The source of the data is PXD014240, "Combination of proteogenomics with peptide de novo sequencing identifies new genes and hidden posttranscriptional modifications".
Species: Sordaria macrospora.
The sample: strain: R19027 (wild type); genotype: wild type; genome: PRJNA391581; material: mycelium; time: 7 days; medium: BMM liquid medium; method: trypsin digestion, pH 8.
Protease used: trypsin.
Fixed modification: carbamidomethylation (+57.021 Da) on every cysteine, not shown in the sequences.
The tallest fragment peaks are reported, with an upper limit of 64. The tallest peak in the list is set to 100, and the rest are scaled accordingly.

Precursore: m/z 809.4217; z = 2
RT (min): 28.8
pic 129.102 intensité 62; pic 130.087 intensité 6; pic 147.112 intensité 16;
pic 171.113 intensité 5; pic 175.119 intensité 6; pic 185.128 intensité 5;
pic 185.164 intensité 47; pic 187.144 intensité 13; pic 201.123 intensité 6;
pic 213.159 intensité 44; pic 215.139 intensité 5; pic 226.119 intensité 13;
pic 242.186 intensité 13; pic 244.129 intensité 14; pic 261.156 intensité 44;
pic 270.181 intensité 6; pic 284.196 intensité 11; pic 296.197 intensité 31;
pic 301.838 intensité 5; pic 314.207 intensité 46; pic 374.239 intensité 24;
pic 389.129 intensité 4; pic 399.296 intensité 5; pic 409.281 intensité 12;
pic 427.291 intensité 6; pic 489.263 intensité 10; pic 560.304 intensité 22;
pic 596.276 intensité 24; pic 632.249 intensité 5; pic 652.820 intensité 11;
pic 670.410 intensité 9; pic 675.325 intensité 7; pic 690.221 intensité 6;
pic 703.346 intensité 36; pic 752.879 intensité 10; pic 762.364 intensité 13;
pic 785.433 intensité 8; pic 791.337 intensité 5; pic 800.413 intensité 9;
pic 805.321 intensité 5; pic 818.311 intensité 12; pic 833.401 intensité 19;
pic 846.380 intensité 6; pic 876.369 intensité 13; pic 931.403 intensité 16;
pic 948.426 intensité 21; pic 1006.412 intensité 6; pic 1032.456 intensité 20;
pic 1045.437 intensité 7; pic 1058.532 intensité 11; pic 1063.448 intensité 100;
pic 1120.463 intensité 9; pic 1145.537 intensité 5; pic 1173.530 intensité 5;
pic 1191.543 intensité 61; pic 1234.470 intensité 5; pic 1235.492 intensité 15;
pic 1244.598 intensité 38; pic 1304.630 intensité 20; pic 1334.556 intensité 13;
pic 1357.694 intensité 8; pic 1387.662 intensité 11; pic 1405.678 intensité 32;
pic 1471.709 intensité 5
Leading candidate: IVTLKDDASDADINK (confidence 99%)
Modified residues: none; Elemental formula: C68H116N18O27; Matched intensity: 84%; Bonds covered: 14 of 14; Organism: Sordaria macrospora; Neutral mass: 1616.829 Da; Termini: one end was not made by the enzyme; Order not shown by the fragments: none
Assignments: 1063.448 is y10 | 129.102 is y1-H2O | 1191.543 is y11 | 185.164 is a2 | 314.207 is b3 | 261.156 is y2 | 213.159 is b2 | 1244.598 is b12 | 703.346 is y13 2+ | 1405.678 is y13 | 296.197 is b3-H2O | 374.239 is y3 | 596.276 is y11 2+ | 560.304 is y5 | 948.426 is y9 | 1304.630 is y12 | 833.401 is y8 | 931.403 is y9-NH3 | 147.112 is y1 | 244.129 is y2-NH3 | 242.186 is int. LK | 187.144 is int. TL-CO | 762.364 is y7 | 409.281 is b4-H2O | 1058.532 is b10 | 1387.662 is y13-H2O | 652.820 is y12 2+ | 489.263 is y4 | 752.879 is y14 2+ | 670.410 is b6 | 800.413 is prec-H2O 2+ | 1357.694 is b13 | 785.433 is b7 | 1045.437 is y10-H2O | 675.325 is y6 | 427.291 is b4 | 130.087 is y1-NH3 | 201.123 is int. VT | 399.296 is a4 | 1173.530 is y11-H2O | 215.139 is int. TL | 1471.709 is b14 | 389.129 is int. DDAS